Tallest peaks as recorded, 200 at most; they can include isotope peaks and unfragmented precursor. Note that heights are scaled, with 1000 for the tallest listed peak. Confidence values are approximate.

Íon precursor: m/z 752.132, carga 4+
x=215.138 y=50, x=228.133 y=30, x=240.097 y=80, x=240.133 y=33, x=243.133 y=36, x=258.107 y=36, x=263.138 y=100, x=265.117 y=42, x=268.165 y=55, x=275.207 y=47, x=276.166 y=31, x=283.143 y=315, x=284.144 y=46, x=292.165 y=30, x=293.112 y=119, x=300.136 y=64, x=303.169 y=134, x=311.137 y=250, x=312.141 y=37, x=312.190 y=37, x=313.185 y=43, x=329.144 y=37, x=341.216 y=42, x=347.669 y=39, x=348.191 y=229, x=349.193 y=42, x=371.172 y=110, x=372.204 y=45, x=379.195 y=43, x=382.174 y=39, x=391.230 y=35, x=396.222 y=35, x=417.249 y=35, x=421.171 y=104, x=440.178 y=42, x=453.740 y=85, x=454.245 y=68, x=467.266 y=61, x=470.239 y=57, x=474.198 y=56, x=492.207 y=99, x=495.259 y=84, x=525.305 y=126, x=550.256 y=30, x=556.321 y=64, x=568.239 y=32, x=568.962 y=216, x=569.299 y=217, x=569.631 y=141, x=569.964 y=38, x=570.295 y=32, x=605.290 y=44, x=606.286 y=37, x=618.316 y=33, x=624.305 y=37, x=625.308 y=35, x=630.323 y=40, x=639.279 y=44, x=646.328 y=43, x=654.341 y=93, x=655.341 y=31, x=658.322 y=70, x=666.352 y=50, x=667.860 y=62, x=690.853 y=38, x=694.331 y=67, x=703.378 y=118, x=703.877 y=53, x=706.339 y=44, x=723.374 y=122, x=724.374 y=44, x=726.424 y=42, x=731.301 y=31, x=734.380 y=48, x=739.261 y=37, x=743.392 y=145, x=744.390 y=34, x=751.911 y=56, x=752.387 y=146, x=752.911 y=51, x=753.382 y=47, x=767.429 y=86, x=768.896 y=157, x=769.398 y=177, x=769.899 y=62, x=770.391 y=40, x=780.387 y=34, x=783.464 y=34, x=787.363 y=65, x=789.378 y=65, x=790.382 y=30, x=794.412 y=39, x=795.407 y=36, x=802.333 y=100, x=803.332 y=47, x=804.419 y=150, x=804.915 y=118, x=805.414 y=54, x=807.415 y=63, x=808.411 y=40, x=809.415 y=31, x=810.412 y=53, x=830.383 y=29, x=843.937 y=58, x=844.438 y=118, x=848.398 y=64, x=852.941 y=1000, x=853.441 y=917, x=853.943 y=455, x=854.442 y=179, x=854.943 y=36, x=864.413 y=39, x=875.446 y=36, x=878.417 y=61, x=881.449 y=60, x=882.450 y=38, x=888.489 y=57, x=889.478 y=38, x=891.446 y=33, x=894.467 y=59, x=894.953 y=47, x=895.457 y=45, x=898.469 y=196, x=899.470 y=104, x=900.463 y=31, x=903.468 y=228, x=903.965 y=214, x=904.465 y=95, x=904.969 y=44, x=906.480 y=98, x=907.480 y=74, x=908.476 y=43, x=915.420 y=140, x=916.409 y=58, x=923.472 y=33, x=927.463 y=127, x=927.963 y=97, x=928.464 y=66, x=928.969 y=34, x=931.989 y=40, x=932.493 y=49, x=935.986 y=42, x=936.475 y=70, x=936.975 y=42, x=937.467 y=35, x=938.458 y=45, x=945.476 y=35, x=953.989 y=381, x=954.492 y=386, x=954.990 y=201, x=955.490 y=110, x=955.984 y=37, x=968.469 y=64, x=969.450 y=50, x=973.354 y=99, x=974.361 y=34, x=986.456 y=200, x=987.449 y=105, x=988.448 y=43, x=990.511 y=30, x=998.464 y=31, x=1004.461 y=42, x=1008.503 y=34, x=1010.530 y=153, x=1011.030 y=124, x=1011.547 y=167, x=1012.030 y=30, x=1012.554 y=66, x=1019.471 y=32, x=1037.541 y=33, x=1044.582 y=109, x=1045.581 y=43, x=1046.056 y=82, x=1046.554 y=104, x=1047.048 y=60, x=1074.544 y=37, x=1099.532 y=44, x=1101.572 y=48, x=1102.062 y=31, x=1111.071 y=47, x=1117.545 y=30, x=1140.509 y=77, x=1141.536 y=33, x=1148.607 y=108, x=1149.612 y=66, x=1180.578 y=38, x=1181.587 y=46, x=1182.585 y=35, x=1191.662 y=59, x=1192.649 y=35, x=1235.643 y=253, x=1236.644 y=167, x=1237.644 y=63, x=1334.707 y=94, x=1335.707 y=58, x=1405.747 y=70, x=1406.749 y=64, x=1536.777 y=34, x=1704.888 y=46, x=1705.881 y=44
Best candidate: ALYFYEQAITTPAMAVSHIMLESYKK 0.99
PTMs: none
Formula: C139H213N31O39S2
Calculated mass: 3004.5078 Da
Explained intensity: 68%
Protein: COP9 signalosome complex subunit 3 (COPS3, Q9UNS2)
Protein positions: 201-226
Organism: Homo sapiens
Neutral mass: 3004.499 Da
Residues whose order the peaks leave open: A1-Y3, S23-Y24
Peak annotations: 275.207 (y2); 525.305 (y4); 654.341 (y5); 767.429 (y6); 898.469 (y7); 1011.547 (y8); 1148.607 (y9); 1235.643 (y10); 618.316 (y10++); 1334.707 (y11); 667.860 (y11++); 1405.747 (y12); 703.378 (y12++); 1536.777 (y13); 768.896 (y13++); 804.419 (y14++); 1704.888 (y15); 852.941 (y15++); 568.962 (y15+++); 903.468 (y16++); 953.989 (y17++); 1010.530 (y18++); 1046.056 (y19++); 348.191 (b3); 495.259 (b4); 658.322 (b5); 787.363 (b6); 915.420 (b7); 986.456 (b8); 1099.532 (b9); 881.449 (y7-NH3); 843.937 (y15-H2O++); 844.438 (y15-NH3++); 894.467 (y16-H2O++); 894.953 (y16-NH3++); 945.476 (y17-NH3++); 1037.541 (y19-NH3++); 1101.572 (y20-NH3++); 467.266 (a4); 630.323 (a5); 215.138 (int. IT); 240.097 (int. EQ-H2O); 243.133 (int. LE); 258.107 (int. EQ); 265.117 (int. YE-CO); 283.143 (int. YF-CO); 292.165 (int. YK); 293.112 (int. YE); 300.136 (int. PAM); 311.137 (int. YF); 313.185 (int. QAI); 329.144 (int. EQA); 371.172 (int. PAMA); 379.195 (int. SYK); 421.171 (int. YEQ); 440.178 (int. FYE); 470.239 (int. PAMAV); 474.198 (int. YFY); 492.207 (int. YEQA); 568.239 (int. FYEQ); 284.144 (int. YF-CO isotope); 312.141 (int. YF isotope); 349.193 (b3 isotope); 569.299 (y15+++ isotope); 569.631 (y15+++ 2nd isotope); 569.964 (y15+++ 3rd isotope); 655.341 (y5 isotope); 703.877 (y12++ isotope); 769.398 (y13++ isotope); 769.899 (y13++ 2nd isotope); 804.915 (y14++ isotope); 805.414 (y14++ 2nd isotope); 853.441 (y15++ isotope); 853.943 (y15++ 2nd isotope); 854.442 (y15++ 3rd isotope); 882.450 (y7-NH3 isotope); 895.457 (y16-NH3++ isotope); 899.470 (y7 isotope); 903.965 (y16++ isotope); 904.465 (y16++ 2nd isotope); 904.969 (y16++ 3rd isotope); 954.492 (y17++ isotope); 954.990 (y17++ 2nd isotope); 955.490 (y17++ 3rd isotope); 1011.030 (y18++ isotope); 1012.554 (y8 isotope); 1046.554 (y19++ isotope); 1047.048 (y19++ 2nd isotope); 1149.612 (y9 isotope); 1236.644 (y10 isotope); 1237.644 (y10 2nd isotope); 1335.707 (y11 isotope); 1406.749 (y12 isotope); 1705.881 (y15 isotope)

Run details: Species sampled: Homo sapiens. Conditions of this sample: material: glioblastoma cell line cells. Fragmentation: HCD.